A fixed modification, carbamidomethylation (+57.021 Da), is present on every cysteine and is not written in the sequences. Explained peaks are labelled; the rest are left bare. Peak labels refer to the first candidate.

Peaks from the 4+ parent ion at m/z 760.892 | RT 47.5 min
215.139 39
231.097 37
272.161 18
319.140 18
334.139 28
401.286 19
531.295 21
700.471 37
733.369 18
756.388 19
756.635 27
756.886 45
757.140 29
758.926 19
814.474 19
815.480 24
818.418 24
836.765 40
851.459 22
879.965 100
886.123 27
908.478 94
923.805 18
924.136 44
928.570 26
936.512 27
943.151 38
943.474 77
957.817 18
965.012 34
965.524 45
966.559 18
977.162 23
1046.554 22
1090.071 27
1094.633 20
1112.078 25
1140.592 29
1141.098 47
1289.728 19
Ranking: no confident match

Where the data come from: Sample conditions: method: data-dependent acquisition. Protease: trypsin. Precursors were fragmented using HCD.